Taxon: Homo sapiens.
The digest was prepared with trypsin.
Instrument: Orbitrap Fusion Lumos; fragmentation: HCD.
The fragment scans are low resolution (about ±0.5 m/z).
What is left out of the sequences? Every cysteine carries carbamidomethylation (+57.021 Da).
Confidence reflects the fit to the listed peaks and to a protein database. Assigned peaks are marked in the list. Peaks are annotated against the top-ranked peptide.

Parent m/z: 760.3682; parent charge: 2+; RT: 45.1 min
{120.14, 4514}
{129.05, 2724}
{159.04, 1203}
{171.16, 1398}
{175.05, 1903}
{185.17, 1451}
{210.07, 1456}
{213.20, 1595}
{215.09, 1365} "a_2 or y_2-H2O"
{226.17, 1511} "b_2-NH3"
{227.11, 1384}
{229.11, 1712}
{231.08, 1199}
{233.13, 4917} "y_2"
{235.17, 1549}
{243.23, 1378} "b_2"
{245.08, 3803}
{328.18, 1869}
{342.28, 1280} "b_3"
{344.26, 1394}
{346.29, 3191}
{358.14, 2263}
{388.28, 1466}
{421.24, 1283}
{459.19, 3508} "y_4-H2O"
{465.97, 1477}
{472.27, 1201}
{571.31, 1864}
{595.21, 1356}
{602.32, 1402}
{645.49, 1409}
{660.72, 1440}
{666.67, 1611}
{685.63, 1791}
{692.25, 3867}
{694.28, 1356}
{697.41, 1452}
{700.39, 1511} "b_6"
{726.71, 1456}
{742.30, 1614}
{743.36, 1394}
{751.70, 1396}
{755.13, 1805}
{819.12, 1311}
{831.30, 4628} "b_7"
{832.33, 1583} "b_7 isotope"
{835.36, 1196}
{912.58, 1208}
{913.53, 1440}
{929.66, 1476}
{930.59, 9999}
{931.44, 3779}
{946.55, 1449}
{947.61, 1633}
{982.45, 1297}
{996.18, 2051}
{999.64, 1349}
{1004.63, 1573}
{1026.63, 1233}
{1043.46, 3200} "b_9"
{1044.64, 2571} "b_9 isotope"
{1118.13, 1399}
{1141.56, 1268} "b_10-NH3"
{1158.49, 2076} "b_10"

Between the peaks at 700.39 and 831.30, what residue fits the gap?
The two peaks differ by 130.91; this matches methionine (M), residue mass 131.04.

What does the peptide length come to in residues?
13 residues long.

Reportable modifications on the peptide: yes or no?
The answer is no.

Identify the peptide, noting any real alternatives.
* NKVDENMVIDETL (99%)

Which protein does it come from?
Amyloid beta precursor like protein 2 (APLP2, Q06481), residues 647 to 659.

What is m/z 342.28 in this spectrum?
The peak at m/z 342.28 belongs to b_3, i.e. the first 3 residues (NKV), charge 1+.

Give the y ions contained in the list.
y2.

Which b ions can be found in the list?
b2, b3, b6, b7, b9 and b10.